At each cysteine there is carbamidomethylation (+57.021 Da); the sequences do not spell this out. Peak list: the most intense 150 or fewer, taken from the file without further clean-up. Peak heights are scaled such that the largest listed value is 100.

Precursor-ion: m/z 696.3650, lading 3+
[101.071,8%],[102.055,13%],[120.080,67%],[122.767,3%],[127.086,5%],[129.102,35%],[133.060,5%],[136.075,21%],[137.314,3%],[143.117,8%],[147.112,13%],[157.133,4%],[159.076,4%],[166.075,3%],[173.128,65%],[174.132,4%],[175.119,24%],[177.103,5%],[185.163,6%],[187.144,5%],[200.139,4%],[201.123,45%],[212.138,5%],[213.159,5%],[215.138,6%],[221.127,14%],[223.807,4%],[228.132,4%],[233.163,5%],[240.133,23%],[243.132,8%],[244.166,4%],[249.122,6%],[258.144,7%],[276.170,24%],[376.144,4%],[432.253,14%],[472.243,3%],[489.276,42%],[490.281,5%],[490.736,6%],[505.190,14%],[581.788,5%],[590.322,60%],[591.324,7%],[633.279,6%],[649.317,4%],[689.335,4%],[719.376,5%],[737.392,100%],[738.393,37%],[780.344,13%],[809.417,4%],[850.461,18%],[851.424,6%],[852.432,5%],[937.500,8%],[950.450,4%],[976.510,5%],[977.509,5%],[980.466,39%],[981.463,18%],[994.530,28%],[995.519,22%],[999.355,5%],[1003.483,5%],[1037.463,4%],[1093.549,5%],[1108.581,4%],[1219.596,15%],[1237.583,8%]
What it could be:
1) TVFKPDYEIGSLFTGGSLR - 0.99
Modified residues: none | Chemical formula: C96H147N23O29 | Calculated mass: 2086.0735 Da | Precursor mass error: -0.2 ppm | Order not fixed by the main ion series: T1-V2, F3-Y7, G16-L18
Annotated peaks: 102.055 immonium E, 120.080 immonium F, 136.075 immonium Y, 159.076 int(TG), 173.128 a2, 174.132 a2+i, 175.119 y1, 201.123 b2, 215.138 int(EI-CO), 221.127 int(FT-CO), 240.133 int(IGS-H2O), 243.132 int(EI), 249.122 int(FT), 258.144 int(IGS), 276.170 int(FK), 432.253 y4, 472.243 y5-NH3, 489.276 y5, 490.281 y5+i, 490.736 b8²⁺, 505.190 int(PDYE), 590.322 y6, 591.324 y6+i, 719.376 y7-H2O, 737.392 y7, 738.393 y7+i, 850.461 y8, 851.424 b7, 852.432 b7+i, 937.500 y9, 976.510 y10-H2O, 977.509 y10-H2O+i, 980.466 b8, 981.463 b8+i, 994.530 y10, 1093.549 b9, 1219.596 b11-H2O, 1237.583 b11

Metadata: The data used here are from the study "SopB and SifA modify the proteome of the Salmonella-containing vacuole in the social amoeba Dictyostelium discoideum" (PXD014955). The study's record names Dictyostelium discoideum and Salmonella enterica subsp. enterica serovar Typhimurium str. 14028S. Sample details: fraction: gel slice 3. Digested with trypsin. Data were collected with HCD fragmentation on Q Exactive.